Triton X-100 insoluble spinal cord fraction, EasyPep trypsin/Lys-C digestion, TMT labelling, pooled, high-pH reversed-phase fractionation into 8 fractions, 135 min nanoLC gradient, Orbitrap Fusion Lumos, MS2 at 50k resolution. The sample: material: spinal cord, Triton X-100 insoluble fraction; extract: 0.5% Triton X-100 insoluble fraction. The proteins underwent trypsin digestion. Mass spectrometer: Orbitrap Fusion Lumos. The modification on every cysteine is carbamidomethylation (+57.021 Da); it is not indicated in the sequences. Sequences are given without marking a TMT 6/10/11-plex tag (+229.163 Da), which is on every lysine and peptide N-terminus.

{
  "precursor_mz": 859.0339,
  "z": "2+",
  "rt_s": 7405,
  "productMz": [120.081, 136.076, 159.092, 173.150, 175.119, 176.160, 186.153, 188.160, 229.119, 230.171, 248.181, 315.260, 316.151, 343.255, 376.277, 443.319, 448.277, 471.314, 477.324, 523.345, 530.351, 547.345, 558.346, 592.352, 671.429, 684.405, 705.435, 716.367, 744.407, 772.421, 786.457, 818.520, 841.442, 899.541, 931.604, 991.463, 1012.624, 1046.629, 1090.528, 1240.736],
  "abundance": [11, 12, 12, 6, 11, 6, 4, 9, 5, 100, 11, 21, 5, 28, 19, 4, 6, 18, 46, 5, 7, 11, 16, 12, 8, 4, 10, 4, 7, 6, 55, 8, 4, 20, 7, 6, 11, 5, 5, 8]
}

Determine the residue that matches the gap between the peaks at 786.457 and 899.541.
Between the peaks lies a gap of 113.084, matching leucine or isoleucine (L/I), for which the residue mass is 113.084.

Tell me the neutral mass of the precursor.
The value is 1716.053 Da, the product of (m/z − 1.00728) and 2.

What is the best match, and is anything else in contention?
LQSLDLLLDTK
Reliability: near certain, 99%
Next best: -

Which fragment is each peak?
- whole tag, 230.171
- b5, 786.457
- y2, 477.324
- b1, 343.255
- a1, 315.260
- b6, 899.541
- y1, 376.277
- b2, 471.314
- b3, 558.346
- y3, 592.352
- b7, 1012.624
- y4, 705.435
- y5, 818.520
- b9, 1240.736
- b4, 671.429
- a3, 530.351
- y6, 931.604
- int LD, 229.119
- int SLD, 316.151
- y7, 1046.629
- a2, 443.319

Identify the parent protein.
Formin-like protein 2 (Fmnl2, A2APV2), residues 844 to 854; the same sequence is also encoded elsewhere (other genes: 1).

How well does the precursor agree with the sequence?
The theoretical value, m/z 859.0292, yields a relative error of +5.5 ppm.

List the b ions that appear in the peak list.
b1, b2, b3, b4, b5, b6, b7 and b9.

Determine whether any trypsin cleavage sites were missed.
The peptide contains none.